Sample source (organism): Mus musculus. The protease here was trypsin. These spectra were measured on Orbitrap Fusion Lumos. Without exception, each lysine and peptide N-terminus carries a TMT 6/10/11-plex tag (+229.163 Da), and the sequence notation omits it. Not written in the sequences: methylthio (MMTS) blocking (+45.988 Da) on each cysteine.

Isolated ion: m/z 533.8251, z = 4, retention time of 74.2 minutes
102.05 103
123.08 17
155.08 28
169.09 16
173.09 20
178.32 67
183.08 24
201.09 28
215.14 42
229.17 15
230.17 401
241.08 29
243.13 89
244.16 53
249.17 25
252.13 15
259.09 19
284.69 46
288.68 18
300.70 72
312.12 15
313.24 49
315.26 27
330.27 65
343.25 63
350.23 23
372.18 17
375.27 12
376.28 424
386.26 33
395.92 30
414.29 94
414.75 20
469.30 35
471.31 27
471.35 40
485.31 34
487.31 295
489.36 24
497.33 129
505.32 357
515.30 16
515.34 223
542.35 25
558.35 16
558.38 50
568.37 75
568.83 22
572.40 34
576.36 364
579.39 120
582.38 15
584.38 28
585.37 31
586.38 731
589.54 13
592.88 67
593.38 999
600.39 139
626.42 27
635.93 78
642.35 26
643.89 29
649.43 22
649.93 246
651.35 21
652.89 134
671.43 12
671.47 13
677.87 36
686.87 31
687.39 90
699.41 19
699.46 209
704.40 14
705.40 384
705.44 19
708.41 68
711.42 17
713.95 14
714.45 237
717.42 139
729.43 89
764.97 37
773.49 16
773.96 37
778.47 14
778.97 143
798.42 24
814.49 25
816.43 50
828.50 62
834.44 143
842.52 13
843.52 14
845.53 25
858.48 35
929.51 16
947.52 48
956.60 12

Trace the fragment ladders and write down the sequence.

The precursor, m/z 533.8251 with charge state 4+, has neutral mass 2131.271 Da.

y ladder (C-terminus first), start = water + proton (19.018):
y1 376.28: +357.26 = K(+229.16)
y2 505.32: +129.04 = E
y3 576.36: +71.04 = A
y4 705.40: +129.04 = E
y5 834.44: +129.04 = E
y6 947.52: +113.08 = L/I
Between the last y ion and the whole peptide (MH+): 1184.76 = a gap of unknown composition

Starting from a proton (1.007), the b series reads from the N-terminus:
b1 343.25: +342.24 = L/I with the terminal +229.16
b2 414.29: +71.04 = A
b3 515.34: +101.05 = T
b4 586.38: +71.04 = A
b5 699.46: +113.08 = L/I
b6 828.50: +129.04 = maybe E

b 828.50 plus y 947.52 differs from the neutral mass plus two protons by 357.27 = K(+229.16)

Reading, N- to C-terminus: LATAL[129.04 Da]KLEEAEK (unresolved stretches are given as masses). Mass does not tell L from I, so L stands for either.

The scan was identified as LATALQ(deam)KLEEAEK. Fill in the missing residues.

129.04 Da is Q(deam), whose residues add up to 129.043.
Total: 2131.271 Da calculated, 2131.271 Da from the precursor.

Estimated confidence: 99%
Peak annotations:
102.05 imm E
155.08 int. AT-H2O
173.09 int. AT
183.08 int. EA-H2O
201.09 int. EA
215.14 int. LQ(deam)-CO
230.17 intact tag
241.08 int. EE-H2O
243.13 int. LQ(deam)
244.16 y2-H2O(2+)
259.09 int. EE
288.68 y3(2+)
315.26 a1
343.25 b1
372.18 int. LEE
376.28 y1
414.29 b2
471.35 int. KL
487.31 y2-H2O
497.33 b3-H2O
505.32 y2
515.34 b3
558.35 y3-H2O
558.38 a4
568.37 b4-H2O
576.36 y3
584.38 b7-H2O(2+)
586.38 b4
593.38 b7(2+)
600.39 int. LQ(deam)K
643.89 y7-H2O(2+)
649.93 b8(2+)
652.89 y7(2+)
671.43 int. ALQ(deam)K
671.47 a5
687.39 y4-H2O
699.46 b5
705.40 y4
705.44 b9-H2O(2+)
708.41 y8-H2O(2+)
714.45 b9(2+)
717.42 y8(2+)
729.43 int. Q(deam)KLE
773.96 y9(2+)
778.97 b10(2+)
814.49 b11(2+)
816.43 y5-H2O
828.50 b6
834.44 y5
929.51 y6-H2O
947.52 y6